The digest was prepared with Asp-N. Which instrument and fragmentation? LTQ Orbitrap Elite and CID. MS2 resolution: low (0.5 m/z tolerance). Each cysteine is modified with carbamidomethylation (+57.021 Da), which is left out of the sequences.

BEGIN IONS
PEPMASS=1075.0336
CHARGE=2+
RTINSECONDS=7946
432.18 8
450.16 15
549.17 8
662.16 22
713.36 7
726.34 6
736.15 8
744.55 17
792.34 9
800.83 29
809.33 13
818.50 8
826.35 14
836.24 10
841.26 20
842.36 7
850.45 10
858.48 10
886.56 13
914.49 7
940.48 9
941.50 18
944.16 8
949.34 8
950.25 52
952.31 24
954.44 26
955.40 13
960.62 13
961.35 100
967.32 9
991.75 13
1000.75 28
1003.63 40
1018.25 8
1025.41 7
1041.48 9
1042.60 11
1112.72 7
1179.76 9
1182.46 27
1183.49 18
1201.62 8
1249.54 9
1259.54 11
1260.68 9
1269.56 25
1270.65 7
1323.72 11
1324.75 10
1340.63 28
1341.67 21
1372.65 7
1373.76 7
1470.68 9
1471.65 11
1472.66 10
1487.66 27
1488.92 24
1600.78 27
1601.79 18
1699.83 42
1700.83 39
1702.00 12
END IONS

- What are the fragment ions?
    432.18 y4-H2O
  450.16 y4
  549.17 y5
  662.16 y6
  744.55 b13^2
  792.34 y7-NH3
  800.83 b14^2
  809.33 y7 or b7-NH3
  826.35 b7
  850.45 b15^2
  914.49 b16^2
  940.48 b8
  949.34 y9-H2O
  950.25 b17^2
  961.35 y17^2
  967.32 y9
  1041.48 a9
  1182.46 b10
  1183.49 b10+i
  1269.56 b11
  1270.65 b11+i
  1340.63 b12
  1341.67 b12+i
  1470.68 b13-NH3
  1487.66 b13
  1600.78 b14
  1601.79 b14+i
  1699.83 b15
  1700.83 b15+i

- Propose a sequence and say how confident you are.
  DLPEGKWNELSAFLVQATM (0.99)

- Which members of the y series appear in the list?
  y4, y5, y6, y9 and y17.